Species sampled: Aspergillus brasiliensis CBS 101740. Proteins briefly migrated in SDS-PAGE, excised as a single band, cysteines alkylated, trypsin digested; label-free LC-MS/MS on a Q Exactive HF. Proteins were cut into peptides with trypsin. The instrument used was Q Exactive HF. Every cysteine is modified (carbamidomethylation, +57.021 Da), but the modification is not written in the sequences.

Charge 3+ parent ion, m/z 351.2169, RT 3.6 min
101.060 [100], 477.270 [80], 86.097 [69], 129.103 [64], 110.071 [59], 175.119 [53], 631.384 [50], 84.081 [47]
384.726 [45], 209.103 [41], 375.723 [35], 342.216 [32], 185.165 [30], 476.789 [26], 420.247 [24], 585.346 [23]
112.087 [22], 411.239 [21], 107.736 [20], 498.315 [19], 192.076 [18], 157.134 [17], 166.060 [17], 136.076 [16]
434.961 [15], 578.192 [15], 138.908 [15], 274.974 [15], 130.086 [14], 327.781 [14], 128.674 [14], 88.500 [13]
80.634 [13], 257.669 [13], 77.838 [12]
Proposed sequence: VLAHTQVRK, probability 0.98
Monoisotopic mass: 1050.6298 Da
Error: -0.9 ppm
Matched intensity: 47%
Protein's organism: Aspergillus brasiliensis
Neutral mass: 1050.629 Da
Peak assignments: 631.384 y5, 384.726 y6++, 420.247 y7++, 476.789 y8++, 129.103 y1-H2O, 130.086 y1-NH3, 375.723 y6-H2O++, 411.239 y7-H2O++, 185.165 a2, 84.081 imm. K-NH3, 86.097 imm. L/I, 110.071 imm. H, 112.087 imm. R-NH3